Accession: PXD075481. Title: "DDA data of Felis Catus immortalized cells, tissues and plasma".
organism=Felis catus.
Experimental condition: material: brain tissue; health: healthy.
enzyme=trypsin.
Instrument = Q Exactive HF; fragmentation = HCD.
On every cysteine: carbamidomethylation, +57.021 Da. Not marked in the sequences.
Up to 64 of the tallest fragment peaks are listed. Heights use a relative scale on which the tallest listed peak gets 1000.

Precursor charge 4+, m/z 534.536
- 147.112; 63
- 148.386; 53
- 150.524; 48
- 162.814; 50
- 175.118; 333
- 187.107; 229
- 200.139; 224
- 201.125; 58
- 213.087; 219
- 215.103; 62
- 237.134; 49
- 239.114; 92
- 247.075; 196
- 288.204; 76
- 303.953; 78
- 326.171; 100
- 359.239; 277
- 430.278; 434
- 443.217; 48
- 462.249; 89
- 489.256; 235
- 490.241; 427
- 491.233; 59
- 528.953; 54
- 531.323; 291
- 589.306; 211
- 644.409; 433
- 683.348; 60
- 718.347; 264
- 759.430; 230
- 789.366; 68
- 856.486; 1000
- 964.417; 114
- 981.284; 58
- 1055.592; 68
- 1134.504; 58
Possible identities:
1. QQIHVEMDVAKPDLTAALR, 99%
Modified residues: none
Elemental formula: C92H155N27O29S
Monoisotopic mass: 2134.1205 Da
Intensity explained: 88%
Cleavages seen: 10 of 18
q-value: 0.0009
Protein: Glial fibrillary acidic protein (GFAP, A0ABI7WV05)
Species: Felis catus
Measured neutral mass: 2134.115 Da
Fragment assignments: 175.118 -> y1+, 288.204 -> y2+, 359.239 -> y3+, 430.278 -> y4+, 531.323 -> y5+, 644.409 -> y6+, 759.430 -> y7+, 856.486 -> y8+, 589.306 -> y16+++, 491.233 -> b8++, 239.114 -> b2-H2O+, 489.256 -> b4-H2O+, 490.241 -> b4-NH3+, 718.347 -> b6-NH3+, 964.417 -> b8-NH3+, 1134.504 -> b10-NH3+, 187.107 -> int DV-CO, 200.139 -> int AK, 213.087 -> int PD, 215.103 -> int DV, 237.134 -> int HV, 247.075 -> int MD, 326.171 -> int PDL